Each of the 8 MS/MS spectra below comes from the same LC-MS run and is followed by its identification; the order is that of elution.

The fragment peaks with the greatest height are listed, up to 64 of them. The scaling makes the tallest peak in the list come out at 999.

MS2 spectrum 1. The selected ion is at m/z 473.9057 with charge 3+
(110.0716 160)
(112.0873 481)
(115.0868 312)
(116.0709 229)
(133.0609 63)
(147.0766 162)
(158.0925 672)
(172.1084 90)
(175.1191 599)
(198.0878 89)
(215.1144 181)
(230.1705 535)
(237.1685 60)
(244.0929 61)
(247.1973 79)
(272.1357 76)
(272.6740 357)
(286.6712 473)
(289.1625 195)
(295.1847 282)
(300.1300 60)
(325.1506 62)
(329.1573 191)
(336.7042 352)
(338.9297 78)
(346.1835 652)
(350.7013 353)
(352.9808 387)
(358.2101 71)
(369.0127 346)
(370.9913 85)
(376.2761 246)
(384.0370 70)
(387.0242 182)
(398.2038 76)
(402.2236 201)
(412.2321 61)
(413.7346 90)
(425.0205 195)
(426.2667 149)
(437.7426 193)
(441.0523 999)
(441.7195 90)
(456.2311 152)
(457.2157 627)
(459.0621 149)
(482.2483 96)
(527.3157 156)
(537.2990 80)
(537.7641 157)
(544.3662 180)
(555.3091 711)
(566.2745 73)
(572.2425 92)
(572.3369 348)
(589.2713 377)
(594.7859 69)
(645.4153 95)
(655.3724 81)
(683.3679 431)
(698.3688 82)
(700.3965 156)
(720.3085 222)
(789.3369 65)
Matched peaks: b3-NH3 = 555.3091, y1-NH3 = 158.0925, y4 = 346.1835, y5-NH3 = 457.2157, y1 = 175.1191, tag ion = 230.1705, Imm-R-NH3 = 112.0873, b3^2 = 286.6712, b4-NH3 = 683.3679, y6 = 589.2713, b4^2 = 350.7013, b3 = 572.3369, y7 = 720.3085, y3 = 289.1625, y4-NH3 = 329.1573, y2-NH3 = 215.1144, b7^2 = 537.7641, b4 = 700.3965, b2-NH3 = 426.2667, y6-NH3 = 572.2425, y3-NH3 = 272.1357, b8^2 = 566.2745, b9^2 = 594.7859, internal-DQ = 244.0929, internal-QGGG = 300.1300
Match: (+229.16)-RGEQMDQGGGR (99%)
Calculated monoisotopic mass: 1418.6887 Da; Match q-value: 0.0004; Observed mass: 1418.695 Da; Order not shown by the fragments: R1-E3, D6-Q7

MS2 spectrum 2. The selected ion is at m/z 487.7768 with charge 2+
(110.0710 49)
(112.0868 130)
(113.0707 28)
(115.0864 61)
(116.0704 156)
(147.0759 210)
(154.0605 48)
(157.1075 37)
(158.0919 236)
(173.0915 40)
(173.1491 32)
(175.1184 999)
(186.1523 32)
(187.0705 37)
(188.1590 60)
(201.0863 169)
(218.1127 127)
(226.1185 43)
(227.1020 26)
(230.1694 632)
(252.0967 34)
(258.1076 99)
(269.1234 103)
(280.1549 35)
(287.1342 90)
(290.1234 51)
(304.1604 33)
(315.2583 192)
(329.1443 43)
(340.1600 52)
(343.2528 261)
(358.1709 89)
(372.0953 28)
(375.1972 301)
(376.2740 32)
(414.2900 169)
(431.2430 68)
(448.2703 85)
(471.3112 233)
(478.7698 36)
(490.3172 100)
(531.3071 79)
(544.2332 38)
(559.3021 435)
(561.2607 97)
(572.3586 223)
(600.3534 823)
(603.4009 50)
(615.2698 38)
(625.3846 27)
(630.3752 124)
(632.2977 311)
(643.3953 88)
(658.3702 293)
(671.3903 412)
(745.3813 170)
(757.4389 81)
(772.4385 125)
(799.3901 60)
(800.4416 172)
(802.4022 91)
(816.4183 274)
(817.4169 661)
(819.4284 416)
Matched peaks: y1 = 175.1184, b4 = 600.3534, tag ion = 230.1694, b5 = 671.3903, y6 = 632.2977, y3 = 375.1972, b1 = 343.2528, y1-NH3 = 158.0919, b3 = 471.3112, a4 = 572.3586, a1 = 315.2583, internal-EA = 201.0863, b2 = 414.2900, Imm-R-NH3 = 112.0868, internal-AGE = 258.1076, y5 = 561.2607, y2-NH3 = 287.1342, y3-NH3 = 358.1709, a5 = 643.3953, internal-AGEA = 329.1443, internal-EA-CO = 173.0915, y5-NH3 = 544.2332, y6-NH3 = 615.2698, y1-H2O = 157.1075, internal-GE = 187.0705, p-H2O^2 = 478.7698, y2 = 304.1604
Match: (+229.16)-LAGEAER (99%)
Calculated monoisotopic mass: 973.5395 Da; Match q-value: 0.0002; Observed mass: 973.539 Da; Order not shown by the fragments: none

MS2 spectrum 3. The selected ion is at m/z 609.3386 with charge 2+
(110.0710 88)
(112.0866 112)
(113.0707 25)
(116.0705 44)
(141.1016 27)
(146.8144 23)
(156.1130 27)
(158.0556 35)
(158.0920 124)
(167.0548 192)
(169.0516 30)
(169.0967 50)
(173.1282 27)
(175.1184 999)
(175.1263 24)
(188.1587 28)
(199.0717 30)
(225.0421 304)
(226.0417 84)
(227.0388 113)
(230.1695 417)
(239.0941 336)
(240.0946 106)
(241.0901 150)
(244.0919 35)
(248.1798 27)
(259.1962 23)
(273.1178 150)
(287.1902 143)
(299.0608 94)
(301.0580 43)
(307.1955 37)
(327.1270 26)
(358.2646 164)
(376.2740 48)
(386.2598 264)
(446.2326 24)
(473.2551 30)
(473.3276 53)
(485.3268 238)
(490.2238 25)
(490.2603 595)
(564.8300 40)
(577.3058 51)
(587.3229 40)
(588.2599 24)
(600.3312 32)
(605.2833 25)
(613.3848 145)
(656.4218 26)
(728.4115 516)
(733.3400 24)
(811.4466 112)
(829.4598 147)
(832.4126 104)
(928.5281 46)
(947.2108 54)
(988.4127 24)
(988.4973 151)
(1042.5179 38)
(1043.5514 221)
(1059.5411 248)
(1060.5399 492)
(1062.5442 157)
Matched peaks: y1 = 175.1184, y4 = 490.2603, b5 = 728.4115, tag ion = 230.1695, b2 = 386.2598, b3 = 485.3268, b8 = 1043.5514, a2 = 358.2646, y2-NH3 = 273.1178, b6 = 829.4598, b4 = 613.3848, b1 = 287.1902, y1-NH3 = 158.0920, Imm-R-NH3 = 112.0866, b6-H2O = 811.4466, y7 = 832.4126, b7 = 928.5281, internal-QD = 244.0919, p-H2O^2 = 600.3312, y5 = 605.2833, y6 = 733.3400, y5-NH3 = 588.2599, a1 = 259.1962
Match: (+229.16)-GVVQDTVDR (99%)
Calculated monoisotopic mass: 1216.6615 Da; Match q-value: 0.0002; Observed mass: 1216.663 Da; Order not shown by the fragments: none

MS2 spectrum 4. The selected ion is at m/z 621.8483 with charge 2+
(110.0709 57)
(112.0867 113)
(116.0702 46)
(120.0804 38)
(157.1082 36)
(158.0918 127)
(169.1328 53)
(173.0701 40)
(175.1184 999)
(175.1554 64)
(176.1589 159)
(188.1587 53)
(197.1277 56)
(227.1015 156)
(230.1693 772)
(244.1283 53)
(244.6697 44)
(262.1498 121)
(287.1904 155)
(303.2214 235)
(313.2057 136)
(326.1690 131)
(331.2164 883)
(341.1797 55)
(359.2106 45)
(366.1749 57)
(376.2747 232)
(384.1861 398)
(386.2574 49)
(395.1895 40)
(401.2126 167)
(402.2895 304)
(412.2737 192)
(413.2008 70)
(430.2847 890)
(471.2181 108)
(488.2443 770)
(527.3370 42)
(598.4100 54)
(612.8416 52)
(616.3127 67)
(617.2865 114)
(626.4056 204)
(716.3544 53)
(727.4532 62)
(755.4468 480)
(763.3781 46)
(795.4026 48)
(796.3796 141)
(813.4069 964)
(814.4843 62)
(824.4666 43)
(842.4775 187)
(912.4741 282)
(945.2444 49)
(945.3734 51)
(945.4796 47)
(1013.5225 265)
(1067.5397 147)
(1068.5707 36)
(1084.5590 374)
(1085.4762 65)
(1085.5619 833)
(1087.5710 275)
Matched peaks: y1 = 175.1184, y7 = 813.4069, b2 = 430.2847, b1 = 331.2164, tag ion = 230.1693, y4 = 488.2443, b5 = 755.4468, y3-NH3 = 384.1861, a2 = 402.2895, y8 = 912.4741, a1 = 303.2214, b4 = 626.4056, b2-H2O = 412.2737, b6 = 842.4775, y3 = 401.2126, internal-PE = 227.1015, y7-NH3 = 796.3796, internal-PVE = 326.1690, y1-NH3 = 158.0918, y5 = 617.2865, Imm-R-NH3 = 112.0867, y4-NH3 = 471.2181, internal-PVES = 413.2008, a5 = 727.4532, a6 = 814.4843, internal-VP = 197.1277, a4 = 598.4100, y6 = 716.3544, internal-VP-CO = 169.1328, p-H2O^2 = 612.8416, y7-H2O = 795.4026, b6-H2O = 824.4666, b3 = 527.3370, b8 = 1068.5707, y1-H2O = 157.1082
Match: (+229.16)-TVPVESPER (99%)
Calculated monoisotopic mass: 1241.6819 Da; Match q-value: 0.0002; Observed mass: 1241.682 Da; Order not shown by the fragments: P7-E8

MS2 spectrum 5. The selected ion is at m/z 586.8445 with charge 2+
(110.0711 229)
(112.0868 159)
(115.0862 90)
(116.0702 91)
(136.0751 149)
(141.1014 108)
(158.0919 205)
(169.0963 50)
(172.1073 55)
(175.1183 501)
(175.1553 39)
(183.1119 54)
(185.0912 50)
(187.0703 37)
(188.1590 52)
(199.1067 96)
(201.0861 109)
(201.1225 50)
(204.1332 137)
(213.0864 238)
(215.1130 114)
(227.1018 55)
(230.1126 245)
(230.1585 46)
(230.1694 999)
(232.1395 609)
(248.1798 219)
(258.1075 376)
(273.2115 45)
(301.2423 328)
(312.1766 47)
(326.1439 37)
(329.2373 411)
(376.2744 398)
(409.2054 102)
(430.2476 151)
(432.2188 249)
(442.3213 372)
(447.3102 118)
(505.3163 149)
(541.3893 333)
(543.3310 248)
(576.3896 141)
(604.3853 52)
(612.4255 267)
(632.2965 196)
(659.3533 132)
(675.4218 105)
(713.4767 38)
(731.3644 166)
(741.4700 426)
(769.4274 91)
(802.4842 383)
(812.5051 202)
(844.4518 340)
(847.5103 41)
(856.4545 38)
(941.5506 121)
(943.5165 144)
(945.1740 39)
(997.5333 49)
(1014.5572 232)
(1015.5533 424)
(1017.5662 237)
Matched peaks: tag ion = 230.1694, y2 = 232.1395, y1 = 175.1183, b5 = 741.4700, b1 = 329.2373, internal-AEG = 258.1075, b2 = 442.3213, y8 = 844.4518, b3 = 541.3893, a1 = 301.2423, b4 = 612.4255, y4 = 432.2188, y1-NH3 = 158.0919, b6 = 812.5051, y6 = 632.2965, y7 = 731.3644, Imm-R-NH3 = 112.0868, b7 = 941.5506, y2-NH3 = 215.1130, internal-AE = 201.0861, a5 = 713.4767, internal-EG = 187.0703
Match: (+229.16)-VLVAEAEGR (99%)
Calculated monoisotopic mass: 1171.6764 Da; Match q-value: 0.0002; Observed mass: 1171.674 Da; Order not shown by the fragments: none

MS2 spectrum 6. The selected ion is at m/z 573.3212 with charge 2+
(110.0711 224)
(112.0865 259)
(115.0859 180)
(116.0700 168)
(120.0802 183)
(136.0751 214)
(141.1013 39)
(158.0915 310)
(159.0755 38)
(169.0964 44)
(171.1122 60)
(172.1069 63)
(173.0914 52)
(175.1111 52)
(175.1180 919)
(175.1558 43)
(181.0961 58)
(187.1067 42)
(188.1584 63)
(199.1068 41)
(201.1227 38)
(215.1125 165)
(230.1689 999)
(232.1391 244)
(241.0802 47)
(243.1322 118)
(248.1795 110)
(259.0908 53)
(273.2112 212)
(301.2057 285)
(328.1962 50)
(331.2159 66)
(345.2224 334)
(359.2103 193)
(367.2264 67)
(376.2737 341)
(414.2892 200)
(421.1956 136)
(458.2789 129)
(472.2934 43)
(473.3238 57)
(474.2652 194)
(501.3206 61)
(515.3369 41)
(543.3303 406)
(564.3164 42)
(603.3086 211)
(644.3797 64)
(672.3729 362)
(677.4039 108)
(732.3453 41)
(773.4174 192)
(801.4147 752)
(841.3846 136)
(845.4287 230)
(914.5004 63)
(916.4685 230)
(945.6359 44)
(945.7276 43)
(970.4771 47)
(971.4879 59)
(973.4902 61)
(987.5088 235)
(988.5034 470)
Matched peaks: tag ion = 230.1689, y1 = 175.1180, b5 = 801.4147, b3 = 543.3303, b4 = 672.3729, y3 = 345.2224, y1-NH3 = 158.0915, b1 = 301.2057, Imm-R-NH3 = 112.0865, y2 = 232.1391, y7 = 845.4287, a1 = 273.2112, y5 = 603.3086, b2 = 414.2892, y4 = 474.2652, a5 = 773.4174, y2-NH3 = 215.1125, internal-LE = 243.1322, a4 = 644.3797, b6 = 914.5004, internal-LG = 171.1122, internal-EE = 259.0908, y3-NH3 = 328.1962, internal-EE-H2O = 241.0802, p-H2O^2 = 564.3164, a3 = 515.3369, y6 = 732.3453
Match: (+229.16)-ALEEELGR (99%)
Calculated monoisotopic mass: 1144.6291 Da; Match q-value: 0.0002; Observed mass: 1144.628 Da; Order not shown by the fragments: none

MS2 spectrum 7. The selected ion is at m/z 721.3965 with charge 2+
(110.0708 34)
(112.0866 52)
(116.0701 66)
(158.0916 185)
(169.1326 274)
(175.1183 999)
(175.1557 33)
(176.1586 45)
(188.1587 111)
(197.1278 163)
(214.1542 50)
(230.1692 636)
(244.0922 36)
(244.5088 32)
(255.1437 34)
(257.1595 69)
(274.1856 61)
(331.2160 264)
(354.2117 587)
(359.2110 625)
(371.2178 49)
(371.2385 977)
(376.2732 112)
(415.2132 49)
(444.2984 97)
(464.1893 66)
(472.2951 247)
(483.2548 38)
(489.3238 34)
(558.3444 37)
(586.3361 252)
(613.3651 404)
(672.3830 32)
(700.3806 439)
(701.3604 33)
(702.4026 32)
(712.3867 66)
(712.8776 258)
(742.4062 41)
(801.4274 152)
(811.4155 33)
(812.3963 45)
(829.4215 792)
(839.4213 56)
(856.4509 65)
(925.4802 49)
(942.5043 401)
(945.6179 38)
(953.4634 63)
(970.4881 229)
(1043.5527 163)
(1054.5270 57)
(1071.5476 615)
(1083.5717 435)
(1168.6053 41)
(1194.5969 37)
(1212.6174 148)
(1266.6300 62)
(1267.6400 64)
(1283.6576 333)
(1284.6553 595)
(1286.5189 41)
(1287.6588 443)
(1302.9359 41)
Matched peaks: y1 = 175.1183, y3 = 371.2385, b5 = 829.4215, tag ion = 230.1692, b1 = 359.2110, b7 = 1071.5476, y3-NH3 = 354.2117, b4 = 700.3806, y9 = 1083.5717, y5 = 613.3651, b6 = 942.5043, internal-PV-CO = 169.1326, a1 = 331.2160, p-NH3^2 = 712.8776, b3 = 586.3361, b2 = 472.2951, y8 = 970.4881, y1-NH3 = 158.0916, internal-PV = 197.1278, a7 = 1043.5527, a5 = 801.4274, a2 = 444.2984, y2-NH3 = 257.1595, p-H2O^2 = 712.3867, y7 = 856.4509, y8-NH3 = 953.4634, y2 = 274.1856, b7-NH3 = 1054.5270, y7-NH3 = 839.4213, Imm-R-NH3 = 112.0866, b6-NH3 = 925.4802, b5-NH3 = 812.3963, b8 = 1168.6053, y6 = 742.4062, y4-NH3 = 483.2548, a3 = 558.3444, internal-NE = 244.0922, b5-H2O = 811.4155, a4 = 672.3830
Match: (+229.16)-ELNNELEPVR (99%)
Calculated monoisotopic mass: 1440.7775 Da; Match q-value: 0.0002; Observed mass: 1440.778 Da; Order not shown by the fragments: none

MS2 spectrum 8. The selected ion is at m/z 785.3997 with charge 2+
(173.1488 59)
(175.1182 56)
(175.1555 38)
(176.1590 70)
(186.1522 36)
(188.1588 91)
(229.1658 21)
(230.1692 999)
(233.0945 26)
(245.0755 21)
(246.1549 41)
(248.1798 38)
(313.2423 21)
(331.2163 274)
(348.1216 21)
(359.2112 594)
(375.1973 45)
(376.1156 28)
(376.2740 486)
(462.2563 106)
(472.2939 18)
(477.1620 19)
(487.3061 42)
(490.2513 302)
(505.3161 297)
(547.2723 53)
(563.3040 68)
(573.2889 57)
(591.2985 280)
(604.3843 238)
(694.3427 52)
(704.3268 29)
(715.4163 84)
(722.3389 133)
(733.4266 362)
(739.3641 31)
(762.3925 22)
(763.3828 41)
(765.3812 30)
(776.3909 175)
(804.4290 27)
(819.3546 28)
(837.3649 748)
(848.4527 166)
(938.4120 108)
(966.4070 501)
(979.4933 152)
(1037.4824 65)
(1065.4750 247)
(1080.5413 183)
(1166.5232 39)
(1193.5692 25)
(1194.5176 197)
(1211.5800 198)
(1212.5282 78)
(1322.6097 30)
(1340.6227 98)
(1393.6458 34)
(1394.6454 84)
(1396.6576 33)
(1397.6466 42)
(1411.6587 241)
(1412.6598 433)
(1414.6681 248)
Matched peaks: tag ion = 230.1692, b5 = 837.3649, b1 = 359.2112, b6 = 966.4070, y1 = 376.2740, y4 = 733.4266, b2 = 490.2513, y2 = 505.3161, b3 = 591.2985, a1 = 331.2163, b7 = 1065.4750, y3 = 604.3843, y8 = 1211.5800, b8 = 1194.5176, y7 = 1080.5413, p-H2O^2 = 776.3909, y5 = 848.4527, y6 = 979.4933, b4 = 722.3389, a6 = 938.4120, a2 = 462.2563, y4-H2O = 715.4163, a3 = 563.3040, a7 = 1037.4824, b3-H2O = 573.2889, a4 = 694.3427, y2-H2O = 487.3061, a8 = 1166.5232, b4-H2O = 704.3268, b5-H2O = 819.3546, internal-MDE = 376.1156, internal-MT = 233.0945, y8-H2O = 1193.5692, internal-DE = 245.0755, internal-TMD = 348.1216, internal-TMDE = 477.1620
Match: (+229.16)-EMTMDEVEK(+229.16) (99%)
Calculated monoisotopic mass: 1568.7832 Da; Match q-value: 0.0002; Observed mass: 1568.785 Da; Order not shown by the fragments: none

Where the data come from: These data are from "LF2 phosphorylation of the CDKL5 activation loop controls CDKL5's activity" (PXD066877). In terms of species, the sample is from Chlamydomonas reinhardtii. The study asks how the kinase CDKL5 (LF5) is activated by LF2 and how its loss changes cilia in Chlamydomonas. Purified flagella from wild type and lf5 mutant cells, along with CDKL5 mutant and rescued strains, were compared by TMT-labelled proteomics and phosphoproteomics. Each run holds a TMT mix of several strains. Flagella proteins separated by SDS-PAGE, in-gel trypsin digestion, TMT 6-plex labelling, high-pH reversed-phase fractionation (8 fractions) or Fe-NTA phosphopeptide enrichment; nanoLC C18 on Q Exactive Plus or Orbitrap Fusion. Sample details: method: TMT 6-plex, Q Exactive Plus. The sample was digested using trypsin. Fragmented by HCD.